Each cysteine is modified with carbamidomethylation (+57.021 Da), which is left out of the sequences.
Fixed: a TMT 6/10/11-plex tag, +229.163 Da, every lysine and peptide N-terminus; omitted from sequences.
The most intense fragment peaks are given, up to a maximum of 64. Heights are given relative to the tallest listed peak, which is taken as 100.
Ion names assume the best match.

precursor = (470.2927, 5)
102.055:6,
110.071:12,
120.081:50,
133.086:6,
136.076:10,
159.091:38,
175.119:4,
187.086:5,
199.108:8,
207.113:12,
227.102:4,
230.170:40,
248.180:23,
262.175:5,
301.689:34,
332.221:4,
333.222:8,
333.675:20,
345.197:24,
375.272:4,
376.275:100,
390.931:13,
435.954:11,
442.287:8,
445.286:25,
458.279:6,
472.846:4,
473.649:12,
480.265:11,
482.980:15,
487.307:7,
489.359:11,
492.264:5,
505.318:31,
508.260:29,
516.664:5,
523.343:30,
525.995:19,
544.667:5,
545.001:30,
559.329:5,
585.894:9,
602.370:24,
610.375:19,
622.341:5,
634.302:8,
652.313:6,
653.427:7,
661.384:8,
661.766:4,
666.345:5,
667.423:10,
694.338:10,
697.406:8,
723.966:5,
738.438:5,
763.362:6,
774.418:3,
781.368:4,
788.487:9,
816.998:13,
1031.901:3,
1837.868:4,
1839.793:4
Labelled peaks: 102.055 is immonium E, 136.076 is immonium Y, 199.108 is internal PE-CO, 227.102 is internal PE, 230.170 is whole tag, 301.689 is y3²⁺, 376.275 is y1, 390.931 is b4³⁺, 445.286 is b5³⁺, 472.846 is b2²⁺, 482.980 is b6³⁺, 487.307 is y2-H2O, 505.318 is y2, 525.995 is b7³⁺, 545.001 is b8³⁺, 585.894 is b4²⁺, 602.370 is y3, 667.423 is b5²⁺, 723.966 is b6²⁺, 788.487 is b7²⁺, 816.998 is b8²⁺
Ranking:
* KKPEYLEGLPEK [99%]
PTMs: only the fixed ones
Elemental formula: C98[13C]16H187N19[15N]4O28
Mass error: -2.7 ppm
Intensity explained: 47%
Cleavages seen: 9 of 11
Order not shown by the fragments: K1-K2, P3-E4

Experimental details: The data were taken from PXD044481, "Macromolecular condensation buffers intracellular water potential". Organism(s): Mus musculus. Experimental condition: material: primary lung fibroblasts; tmt channels: control, hypoosmotic, hyperosmotic, low temperature, high temperature (duplicates) mixed in one run. The protease here was trypsin. Fragment spectra were generated by HCD and measured on Q Exactive.